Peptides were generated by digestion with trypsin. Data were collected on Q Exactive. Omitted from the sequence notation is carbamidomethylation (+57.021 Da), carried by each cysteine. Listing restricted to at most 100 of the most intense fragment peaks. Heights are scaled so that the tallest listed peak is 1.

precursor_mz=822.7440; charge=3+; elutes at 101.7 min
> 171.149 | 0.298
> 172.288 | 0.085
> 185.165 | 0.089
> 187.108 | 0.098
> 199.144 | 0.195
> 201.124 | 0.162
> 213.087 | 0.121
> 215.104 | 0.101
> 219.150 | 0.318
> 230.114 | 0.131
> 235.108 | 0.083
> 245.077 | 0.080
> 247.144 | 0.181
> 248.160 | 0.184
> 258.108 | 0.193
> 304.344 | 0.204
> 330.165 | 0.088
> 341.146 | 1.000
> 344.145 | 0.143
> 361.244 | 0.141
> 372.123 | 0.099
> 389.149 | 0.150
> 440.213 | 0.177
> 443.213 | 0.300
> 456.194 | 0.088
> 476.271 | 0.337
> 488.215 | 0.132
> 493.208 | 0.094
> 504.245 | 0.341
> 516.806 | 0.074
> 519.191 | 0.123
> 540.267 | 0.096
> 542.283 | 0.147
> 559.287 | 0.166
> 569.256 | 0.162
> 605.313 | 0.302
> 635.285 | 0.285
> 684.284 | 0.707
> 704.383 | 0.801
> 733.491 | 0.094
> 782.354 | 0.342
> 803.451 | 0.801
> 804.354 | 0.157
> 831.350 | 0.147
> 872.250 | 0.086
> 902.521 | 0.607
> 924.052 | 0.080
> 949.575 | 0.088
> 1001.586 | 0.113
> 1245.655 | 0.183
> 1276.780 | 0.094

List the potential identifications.
FVQEMFPDQVEDVVVVEDLTK (prob. 0.99)

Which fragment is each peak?
248.16 -> y2, 361.24 -> y3, 476.27 -> y4, 605.31 -> y5, 704.38 -> y6, 803.45 -> y7, 902.52 -> y8, 1001.59 -> y9, 1245.66 -> y11, 247.14 -> b2, 504.25 -> b4, 635.29 -> b5, 782.35 -> b6, 219.15 -> a2, 171.15 -> VV-CO internal, 187.11 -> DV-CO internal, 199.14 -> VV internal, 213.09 -> PD internal, 215.10 -> DV internal, 230.11 -> QE-CO internal, 245.08 -> ED internal, 258.11 -> QE internal, 330.17 -> DLT internal, 341.15 -> PDQ internal, 344.15 -> VED internal, 389.15 -> QEM internal, 440.21 -> PDQV internal, 443.21 -> VEDV internal, 488.22 -> VQEM internal, 569.26 -> PDQVE internal, 684.28 -> PDQVED internal

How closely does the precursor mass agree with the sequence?
Computed m/z 822.7418, giving +2.7 ppm error.

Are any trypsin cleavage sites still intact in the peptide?
There are none.

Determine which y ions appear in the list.
y2, y3, y4, y5, y6, y7, y8, y9 and y11.

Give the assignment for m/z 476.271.
That's y4 at m/z 476.271, in other words the last 4 residues (DLTK), charge 1+.